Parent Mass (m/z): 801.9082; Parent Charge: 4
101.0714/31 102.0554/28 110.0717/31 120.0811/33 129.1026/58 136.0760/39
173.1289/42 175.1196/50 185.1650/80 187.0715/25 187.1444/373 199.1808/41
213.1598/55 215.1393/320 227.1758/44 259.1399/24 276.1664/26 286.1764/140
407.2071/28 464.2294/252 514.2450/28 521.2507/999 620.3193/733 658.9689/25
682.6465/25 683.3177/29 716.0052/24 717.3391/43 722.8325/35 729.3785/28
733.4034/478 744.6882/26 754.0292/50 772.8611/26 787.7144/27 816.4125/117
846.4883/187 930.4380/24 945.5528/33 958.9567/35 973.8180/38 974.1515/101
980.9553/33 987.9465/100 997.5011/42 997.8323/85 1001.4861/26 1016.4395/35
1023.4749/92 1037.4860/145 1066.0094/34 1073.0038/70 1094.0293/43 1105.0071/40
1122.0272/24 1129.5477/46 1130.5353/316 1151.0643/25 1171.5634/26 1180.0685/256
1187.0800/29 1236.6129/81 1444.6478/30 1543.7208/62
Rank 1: TIAPC(cam)QKAMQDAEVSKSDIGEVILVGGMTR, probability 99%
PTMs: carbamidomethylation on C5; Molecular formula: C134H230N38O46S3; Mass error: +1.5 ppm; Observed mass: 3203.604 Da; Residues whose order the peaks leave open: T1-I2, P4-M9, D11-E13, S15-D18, I19-G20
Identified fragments: immonium Q 101.0714; immonium E 102.0554; y1 175.1196; int. VI-CO 185.1650; int. DA 187.0715; a2 187.1444; int. IL-CO 199.1808; int. VI 213.1598; b2 215.1393; int. IL 227.1758; y2-NH3 259.1399; y2 276.1664; b3 286.1764; y3 407.2071; y4 464.2294; int. PC(cam)QK 514.2450; y5 521.2507; y6 620.3193; b13++ 722.8325; y7 733.4034; b21+++ 754.0292; y8 846.4883; y9 945.5528; y27+++ 973.8180; y27+++ 13C 974.1515; b18++ 980.9553; y28+++ 997.5011; y28+++ 13C 997.8323; b9 1001.4861; b20++ 1066.0094; b21-NH3++ 1122.0272; b10 1129.5477; b21++ 1130.5353; b22-NH3++ 1171.5634; b22++ 1180.0685; b23++ 1236.6129; b13 1444.6478; b14 1543.7208

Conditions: The sample comes from Homo sapiens. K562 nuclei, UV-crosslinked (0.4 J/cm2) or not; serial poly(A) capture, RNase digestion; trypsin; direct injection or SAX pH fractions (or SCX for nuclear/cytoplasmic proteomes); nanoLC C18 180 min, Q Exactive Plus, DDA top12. Experimental condition: strain: K562; material: cytoplasmic fraction; extract: total protein; method: nanoLC-MS/MS Q Exactive Plus, data-dependent. Protein cleavage by trypsin. Fragmentation used: HCD.